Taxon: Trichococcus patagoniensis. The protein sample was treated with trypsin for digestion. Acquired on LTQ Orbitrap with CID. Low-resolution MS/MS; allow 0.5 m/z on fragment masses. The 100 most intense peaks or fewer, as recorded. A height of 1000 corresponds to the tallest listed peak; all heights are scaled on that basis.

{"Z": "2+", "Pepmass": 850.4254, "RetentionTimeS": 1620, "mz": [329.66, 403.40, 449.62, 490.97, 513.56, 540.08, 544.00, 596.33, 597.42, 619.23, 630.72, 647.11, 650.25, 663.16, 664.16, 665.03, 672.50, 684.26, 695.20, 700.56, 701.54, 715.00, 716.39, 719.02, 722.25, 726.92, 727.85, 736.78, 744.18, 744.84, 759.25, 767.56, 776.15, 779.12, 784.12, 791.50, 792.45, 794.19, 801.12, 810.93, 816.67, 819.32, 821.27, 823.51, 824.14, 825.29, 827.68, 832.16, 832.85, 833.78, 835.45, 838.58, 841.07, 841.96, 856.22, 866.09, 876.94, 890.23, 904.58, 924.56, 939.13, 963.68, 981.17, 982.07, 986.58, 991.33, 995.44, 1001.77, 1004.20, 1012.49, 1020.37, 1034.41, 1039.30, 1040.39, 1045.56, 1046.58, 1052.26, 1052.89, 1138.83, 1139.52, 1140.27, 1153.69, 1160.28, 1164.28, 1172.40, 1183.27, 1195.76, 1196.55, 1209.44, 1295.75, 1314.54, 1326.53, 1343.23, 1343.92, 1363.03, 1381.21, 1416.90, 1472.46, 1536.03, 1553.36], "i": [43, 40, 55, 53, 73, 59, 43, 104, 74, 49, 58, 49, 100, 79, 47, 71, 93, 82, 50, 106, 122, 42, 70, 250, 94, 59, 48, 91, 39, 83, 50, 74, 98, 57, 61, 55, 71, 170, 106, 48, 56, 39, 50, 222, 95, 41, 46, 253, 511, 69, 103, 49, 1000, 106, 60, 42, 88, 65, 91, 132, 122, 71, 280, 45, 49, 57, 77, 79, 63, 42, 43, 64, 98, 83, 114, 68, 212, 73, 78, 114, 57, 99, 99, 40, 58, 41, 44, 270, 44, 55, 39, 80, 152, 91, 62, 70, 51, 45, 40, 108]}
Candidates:
* QVEFGSAGTNLNYATK, probability 99%
Mods: none
Monoisotopic mass: 1698.8213 Da
Source protein: Penicillin-binding protein 2B (C8U37_101115, A0A2T5IR55)
Interpreted peaks: [(544.00, "b5-NH3"), (596.33, "y5"), (672.50, "y13(2+)"), (719.02, "b7"), (736.78, "y14(2+)"), (759.25, "b8-NH3"), (776.15, "b8"), (823.51, "y7"), (841.07, "precursor-H2O(2+)"), (924.56, "y8"), (981.17, "y9"), (982.07, "y9 13C"), (991.33, "b10"), (1034.41, "y10-H2O"), (1052.26, "y10"), (1139.52, "y11"), (1196.55, "y12"), (1326.53, "y13-NH3"), (1472.46, "y14")]